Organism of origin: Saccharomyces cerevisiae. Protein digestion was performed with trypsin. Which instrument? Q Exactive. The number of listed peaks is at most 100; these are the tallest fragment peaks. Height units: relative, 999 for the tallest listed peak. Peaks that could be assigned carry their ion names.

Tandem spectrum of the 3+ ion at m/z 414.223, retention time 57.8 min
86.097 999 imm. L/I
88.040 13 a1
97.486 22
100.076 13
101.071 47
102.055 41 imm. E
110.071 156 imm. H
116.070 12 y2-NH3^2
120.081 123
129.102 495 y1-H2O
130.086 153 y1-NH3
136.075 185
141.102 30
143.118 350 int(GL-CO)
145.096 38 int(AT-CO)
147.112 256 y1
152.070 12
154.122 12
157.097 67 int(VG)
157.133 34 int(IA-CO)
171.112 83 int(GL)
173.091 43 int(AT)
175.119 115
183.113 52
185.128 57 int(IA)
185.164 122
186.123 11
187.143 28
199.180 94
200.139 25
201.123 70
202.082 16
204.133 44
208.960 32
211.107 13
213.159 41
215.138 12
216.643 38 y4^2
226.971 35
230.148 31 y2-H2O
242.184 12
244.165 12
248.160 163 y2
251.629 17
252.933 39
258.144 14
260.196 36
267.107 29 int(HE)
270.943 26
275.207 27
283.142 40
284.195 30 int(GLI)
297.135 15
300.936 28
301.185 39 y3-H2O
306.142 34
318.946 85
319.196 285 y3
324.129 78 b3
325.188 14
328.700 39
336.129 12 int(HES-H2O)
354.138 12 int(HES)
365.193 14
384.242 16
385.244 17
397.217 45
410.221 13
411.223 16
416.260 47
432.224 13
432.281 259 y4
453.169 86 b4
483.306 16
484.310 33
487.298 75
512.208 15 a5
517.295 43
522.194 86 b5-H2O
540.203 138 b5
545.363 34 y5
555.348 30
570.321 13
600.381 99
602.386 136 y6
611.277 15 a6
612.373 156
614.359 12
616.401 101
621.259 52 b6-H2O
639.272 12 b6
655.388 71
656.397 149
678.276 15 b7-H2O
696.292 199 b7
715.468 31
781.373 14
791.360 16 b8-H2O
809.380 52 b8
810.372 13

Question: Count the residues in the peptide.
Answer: 12 residues long.

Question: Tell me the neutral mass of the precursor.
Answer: (m/z − 1.00728) × 3 = 1239.647 Da.

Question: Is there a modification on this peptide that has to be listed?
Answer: No, there is none to report.

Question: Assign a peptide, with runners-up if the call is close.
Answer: DAHESVGLIATK - 99%

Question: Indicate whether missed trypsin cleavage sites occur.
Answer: Count: 0.

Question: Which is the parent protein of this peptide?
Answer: UDP-N-acetylglucosamine pyrophosphorylase (QRI1, P43123), residues 283 to 294.

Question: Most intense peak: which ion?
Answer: That's imm. L/I at m/z 86.097, in other words the immonium ion of leucine or isoleucine.